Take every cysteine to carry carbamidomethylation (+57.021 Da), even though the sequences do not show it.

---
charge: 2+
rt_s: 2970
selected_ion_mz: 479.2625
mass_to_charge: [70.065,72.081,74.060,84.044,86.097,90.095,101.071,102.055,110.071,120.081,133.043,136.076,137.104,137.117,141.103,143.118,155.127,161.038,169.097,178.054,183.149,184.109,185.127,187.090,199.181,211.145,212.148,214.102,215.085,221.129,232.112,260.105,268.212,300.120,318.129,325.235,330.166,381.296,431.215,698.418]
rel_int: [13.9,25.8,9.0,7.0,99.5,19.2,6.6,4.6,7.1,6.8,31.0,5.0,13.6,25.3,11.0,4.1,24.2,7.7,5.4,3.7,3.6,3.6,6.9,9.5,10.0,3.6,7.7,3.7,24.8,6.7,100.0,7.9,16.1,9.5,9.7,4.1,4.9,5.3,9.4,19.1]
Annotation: 155.13 y1 +K(+8.01); 268.21 y2 +L; 381.30 y3 +L; 698.42 y6 +TSE; 260.11 b2 +CV; 137.12 y1-H2O; 133.04 a1; 232.11 a2; 300.12 TSE-H2O internal; 318.13 TSE internal; 330.17 SEL internal; 431.22 TSEL internal; 72.08 Imm-V; 74.06 Imm-T; 84.04 Imm-E-H2O; 86.10 Imm-L/I; 102.06 Imm-E
Call: CVTSELLK(+8.01), probability 98%
Mods: a heavy SILAC label on K8; Calculated monoisotopic mass: 956.5092 Da; Precursor mass error: +1.3 ppm; Share of listed intensity explained: 68%; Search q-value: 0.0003; From protein: Eukaryotic translation initiation factor 3 subunit G (EIF3G, O75821); Protein positions: 25-32; Taxon: Homo sapiens; Precursor neutral mass: 956.510 Da; Order not shown by the fragments: C1-V2, T3-E5

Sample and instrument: Biological source: Homo sapiens. Sample conditions: strain: HEK293; material: cells; extract: streptavidin pulldown; silac mix: light naive cells vs heavy SBP-tagged eIF4A1-expressing cells. The proteins were cleaved with trypsin. Data acquired on Q Exactive.